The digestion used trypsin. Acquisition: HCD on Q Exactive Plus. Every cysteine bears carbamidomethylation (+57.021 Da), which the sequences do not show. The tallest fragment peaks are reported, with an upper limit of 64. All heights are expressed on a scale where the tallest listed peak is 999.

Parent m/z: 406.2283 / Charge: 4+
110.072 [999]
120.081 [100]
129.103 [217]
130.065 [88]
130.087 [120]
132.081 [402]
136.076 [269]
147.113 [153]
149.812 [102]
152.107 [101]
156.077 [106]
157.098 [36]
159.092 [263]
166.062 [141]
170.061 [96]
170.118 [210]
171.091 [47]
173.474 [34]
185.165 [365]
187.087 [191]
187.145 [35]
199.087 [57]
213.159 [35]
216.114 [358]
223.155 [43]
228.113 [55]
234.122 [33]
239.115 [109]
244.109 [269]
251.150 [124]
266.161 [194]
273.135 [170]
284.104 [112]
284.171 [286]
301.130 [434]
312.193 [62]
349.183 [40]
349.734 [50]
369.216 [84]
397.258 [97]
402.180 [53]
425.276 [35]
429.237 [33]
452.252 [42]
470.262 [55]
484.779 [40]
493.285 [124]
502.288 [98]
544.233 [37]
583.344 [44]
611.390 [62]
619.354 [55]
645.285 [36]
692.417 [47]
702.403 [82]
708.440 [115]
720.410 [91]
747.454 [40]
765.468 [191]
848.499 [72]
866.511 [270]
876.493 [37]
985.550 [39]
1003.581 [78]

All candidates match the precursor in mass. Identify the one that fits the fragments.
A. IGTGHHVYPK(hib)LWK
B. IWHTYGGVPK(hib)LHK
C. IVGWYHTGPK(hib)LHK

IVGWYHTGPK(hib)LHK, option C.

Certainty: fairly confident, 90%
What each peak is: imm. H (110.072); int. YH (301.130); a2 (185.165); int. GW-28 (216.114); y2 (284.171); y7 (866.511); imm. Y (136.076); int. GW (244.109); imm. W (159.092); y1-18 (129.103); y2-18 (266.161); y6 (765.468); int. YH-28 (273.135); y1 (147.113); int. LH (251.150); y8-18^2+ (493.285); y1-17 (130.087); y5 (708.440); int. HT (239.115); y8^2+ (502.288); y3 (397.258); int. GPK(hib) (369.216); y8 (1003.581); y7-18 (848.499); y4 (611.390); int. PK(hib) (312.193); int. TGPK(hib) (470.262); int. YHT (402.180); int. LH-28 (223.155); y8-18 (985.550); int. GWYH (544.233); int. VG (157.098); b2 (213.159); int. PK(hib)L (425.276)